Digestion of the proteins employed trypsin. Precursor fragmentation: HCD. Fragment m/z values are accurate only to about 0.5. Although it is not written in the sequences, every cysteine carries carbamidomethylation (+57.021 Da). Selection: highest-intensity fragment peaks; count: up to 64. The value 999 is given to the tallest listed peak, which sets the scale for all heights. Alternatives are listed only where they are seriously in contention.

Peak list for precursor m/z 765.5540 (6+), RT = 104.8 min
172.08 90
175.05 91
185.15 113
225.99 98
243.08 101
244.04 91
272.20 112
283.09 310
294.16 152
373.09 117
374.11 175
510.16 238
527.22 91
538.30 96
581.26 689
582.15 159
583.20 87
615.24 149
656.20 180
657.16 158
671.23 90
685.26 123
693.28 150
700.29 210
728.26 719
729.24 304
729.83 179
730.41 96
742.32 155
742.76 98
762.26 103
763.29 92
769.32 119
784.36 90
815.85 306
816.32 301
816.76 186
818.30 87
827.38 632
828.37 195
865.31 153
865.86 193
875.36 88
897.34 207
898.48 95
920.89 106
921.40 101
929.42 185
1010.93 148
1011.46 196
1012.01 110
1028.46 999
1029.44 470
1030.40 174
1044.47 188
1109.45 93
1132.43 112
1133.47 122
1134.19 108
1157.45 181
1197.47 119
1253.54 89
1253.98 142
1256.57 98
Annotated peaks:
| m/z | ion |
|---|---|
| 175.05 | y1 |
| 294.16 | b2 |
| 510.16 | b4 |
| 581.26 | b5 |
| 582.15 | b5 13C |
| 700.29 | a6 |
| 728.26 | b6 |
| 729.24 | b6 13C |
| 742.32 | y12(2+) or b13(2+) |
| 815.85 | y13(2+) |
| 818.30 | y6 |
| 827.38 | b7 |
| 828.37 | b7 13C |
| 929.42 | y15(2+) |
| 1010.93 | y16(2+) |
| 1028.46 | y8 |
| 1029.44 | y8 13C |
| 1109.45 | b10 |
| 1253.54 | y20(2+) or y10-NH3 |
Assignment: (carb)-LHTDAFVPGQPFELQFLVLENEYQVFVNNKPICQFAHR
Probability correct: 40%